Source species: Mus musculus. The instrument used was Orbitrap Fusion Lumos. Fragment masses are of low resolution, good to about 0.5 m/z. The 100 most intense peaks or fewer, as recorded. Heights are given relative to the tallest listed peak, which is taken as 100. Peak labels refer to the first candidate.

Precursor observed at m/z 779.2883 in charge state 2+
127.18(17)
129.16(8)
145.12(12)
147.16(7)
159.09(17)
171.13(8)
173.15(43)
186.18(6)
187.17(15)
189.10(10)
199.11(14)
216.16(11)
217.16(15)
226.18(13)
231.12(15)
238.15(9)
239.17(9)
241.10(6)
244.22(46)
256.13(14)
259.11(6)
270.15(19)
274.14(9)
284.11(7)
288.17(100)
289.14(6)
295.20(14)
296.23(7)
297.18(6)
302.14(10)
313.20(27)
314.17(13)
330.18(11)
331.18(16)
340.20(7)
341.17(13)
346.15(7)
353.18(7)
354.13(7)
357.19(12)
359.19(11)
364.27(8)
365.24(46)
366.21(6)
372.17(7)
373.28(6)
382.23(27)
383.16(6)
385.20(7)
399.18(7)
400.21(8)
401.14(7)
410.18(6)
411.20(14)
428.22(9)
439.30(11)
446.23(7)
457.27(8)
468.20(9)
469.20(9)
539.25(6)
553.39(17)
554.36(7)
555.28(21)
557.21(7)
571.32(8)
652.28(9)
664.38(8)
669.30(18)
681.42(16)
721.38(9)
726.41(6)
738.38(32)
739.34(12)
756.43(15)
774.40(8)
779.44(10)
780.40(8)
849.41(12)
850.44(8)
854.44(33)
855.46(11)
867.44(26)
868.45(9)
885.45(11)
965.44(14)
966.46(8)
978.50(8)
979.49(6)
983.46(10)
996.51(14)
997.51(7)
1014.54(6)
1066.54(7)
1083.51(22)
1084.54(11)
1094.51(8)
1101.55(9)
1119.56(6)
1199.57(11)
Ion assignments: 147.16 y1 | 244.22 y2 | 411.20 y3 | 555.28 y5 | 669.30 y6 | 399.18 y7++ | 854.44 y8 | 983.46 y9 | 1199.57 y11 | 173.15 b2 | 288.17 b3 | 359.19 b4 | 446.23 b5 | 129.16 y1-H2O | 226.18 y2-H2O | 313.20 y3-H3PO4 | 400.21 y4-H3PO4 | 457.27 y5-H3PO4 | 571.32 y6-H3PO4 | 652.28 y6-NH3 | 756.43 y8-H3PO4 | 885.45 y9-H3PO4 | 965.44 y9-H2O | 1014.54 y10-H3PO4 | 1094.51 y10-H2O | 1101.55 y11-H3PO4 | 270.15 b3-H2O | 341.17 b4-H2O | 428.22 b5-H2O | 557.21 b6-H2O | 145.12 a2 | 331.18 a4 | 1119.56 a12 | 855.46 y8 isotope
ID: GDDASEEGQNGSS[Phospho]PK
Assignment confidence: more likely than not
Could also be: GDDASEEGQNGS[Phospho]SPK, less likely
The peaks do not settle the modification site.
Protein match: Alpha-adducin (Add1, Q9QYC0)
Organism: Mus musculus
Precursor neutral mass: 1556.562 Da